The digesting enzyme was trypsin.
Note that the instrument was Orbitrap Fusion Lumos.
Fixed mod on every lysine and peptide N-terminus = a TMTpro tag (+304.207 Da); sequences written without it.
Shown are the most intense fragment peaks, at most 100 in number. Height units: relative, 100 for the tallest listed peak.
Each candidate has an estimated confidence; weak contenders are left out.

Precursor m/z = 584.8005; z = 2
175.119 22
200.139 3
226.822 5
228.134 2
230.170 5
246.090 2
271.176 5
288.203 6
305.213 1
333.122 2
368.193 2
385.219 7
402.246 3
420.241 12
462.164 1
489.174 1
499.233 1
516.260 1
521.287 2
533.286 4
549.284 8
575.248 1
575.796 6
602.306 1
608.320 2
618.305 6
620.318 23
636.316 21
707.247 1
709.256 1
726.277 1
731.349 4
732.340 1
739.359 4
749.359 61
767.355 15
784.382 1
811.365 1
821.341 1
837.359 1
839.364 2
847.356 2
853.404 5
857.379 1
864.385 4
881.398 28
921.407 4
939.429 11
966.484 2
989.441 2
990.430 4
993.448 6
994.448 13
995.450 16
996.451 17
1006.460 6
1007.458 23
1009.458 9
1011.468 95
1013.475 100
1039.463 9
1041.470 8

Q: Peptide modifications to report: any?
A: The answer is no.

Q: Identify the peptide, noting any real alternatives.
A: DESMNIR (99%)

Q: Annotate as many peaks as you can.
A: [(175.12, "y1"), (288.20, "y2"), (402.25, "y3"), (533.29, "y4"), (620.32, "y5"), (749.36, "y6"), (420.24, "b1"), (549.28, "b2"), (636.32, "b3"), (767.36, "b4"), (881.40, "b5"), (271.18, "y2-NH3"), (385.22, "y3-NH3"), (516.26, "y4-NH3"), (602.31, "y5-H2O"), (731.35, "y6-H2O"), (732.34, "y6-NH3"), (618.31, "b3-H2O"), (521.29, "a2"), (608.32, "a3"), (739.36, "a4"), (853.40, "a5"), (575.80, "precursor-H2O^2"), (333.12, "internal SMN"), (462.16, "internal ESMN"), (305.21, "whole tag")]

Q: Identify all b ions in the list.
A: b1, b2, b3, b4 and b5.

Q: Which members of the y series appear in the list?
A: y1, y2, y3, y4, y5 and y6.

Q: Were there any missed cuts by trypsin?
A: No missed sites.

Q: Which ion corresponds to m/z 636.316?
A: What appears at m/z 636.316 is b3, namely the first 3 residues (DES), charge 1+.